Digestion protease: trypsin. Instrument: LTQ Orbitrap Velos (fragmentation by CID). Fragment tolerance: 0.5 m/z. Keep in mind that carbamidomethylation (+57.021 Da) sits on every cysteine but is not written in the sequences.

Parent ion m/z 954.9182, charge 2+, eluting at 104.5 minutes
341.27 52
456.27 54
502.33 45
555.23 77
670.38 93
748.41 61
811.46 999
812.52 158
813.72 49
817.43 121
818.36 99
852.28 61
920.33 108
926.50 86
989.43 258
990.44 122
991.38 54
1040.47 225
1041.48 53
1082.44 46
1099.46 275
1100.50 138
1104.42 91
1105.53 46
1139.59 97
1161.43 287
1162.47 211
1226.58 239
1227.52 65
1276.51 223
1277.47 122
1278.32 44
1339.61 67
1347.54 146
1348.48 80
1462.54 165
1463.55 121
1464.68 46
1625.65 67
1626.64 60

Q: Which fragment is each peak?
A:
y3 +DAK[Label:13C(6)15N(2)]: 341.27
y4 +D: 456.27
y5 +V: 555.23
y6 +D: 670.38
y7 +F: 817.43
y9 +GD: 989.43
y10 +D: 1104.42
y11 +G: 1161.43
y12 +D: 1276.51
y13 +A: 1347.54
y14 +D: 1462.54
y15 +Y: 1625.65
b7: 748.41
b9 +GD: 920.33
y9 M+1: 990.44
y10 M+1: 1105.53
y11 M+1: 1162.47
y12 M+1: 1277.47
y13 M+1: 1348.48
y14 M+1: 1463.55
y15 M+1: 1626.64

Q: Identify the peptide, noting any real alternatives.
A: {"LGIYDADGDGDFDVDDAK[Label:13C(6)15N(2)]": "99%"}

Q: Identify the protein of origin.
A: Aspartyl/asparaginyl beta-hydroxylase (ASPH, Q12797), residues 87 to 104.

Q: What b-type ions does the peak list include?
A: b7 and b9.